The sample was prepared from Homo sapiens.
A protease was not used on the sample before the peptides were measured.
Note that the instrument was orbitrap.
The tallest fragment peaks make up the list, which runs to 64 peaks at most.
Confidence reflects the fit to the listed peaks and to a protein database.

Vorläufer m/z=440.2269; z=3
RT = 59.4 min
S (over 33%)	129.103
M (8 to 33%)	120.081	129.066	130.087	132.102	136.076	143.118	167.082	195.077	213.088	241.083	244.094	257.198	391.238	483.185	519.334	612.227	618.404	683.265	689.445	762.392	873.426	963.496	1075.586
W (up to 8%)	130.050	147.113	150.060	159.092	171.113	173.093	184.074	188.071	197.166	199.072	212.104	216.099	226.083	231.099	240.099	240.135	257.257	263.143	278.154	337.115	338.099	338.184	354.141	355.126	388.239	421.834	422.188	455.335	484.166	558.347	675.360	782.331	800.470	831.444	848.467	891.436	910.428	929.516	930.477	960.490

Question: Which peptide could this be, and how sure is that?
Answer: {"QENEEAVKKML": "confident"}

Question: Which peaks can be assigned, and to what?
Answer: 132.10 = y1 | 240.10 = b2-H2O | 241.08 = b2-NH3 | 263.14 = y2 | 354.14 = b3-H2O | 355.13 = b3-NH3 | 388.24 = internal KKM | 391.24 = y3 | 483.19 = b4-H2O | 484.17 = b4-NH3 | 519.33 = y4 | 612.23 = b5-H2O | 618.40 = y5 | 683.27 = b6-H2O | 689.45 = y6 | 782.33 = b7-H2O | 800.47 = y7-H2O | 910.43 = b8-H2O | 929.52 = y8-H2O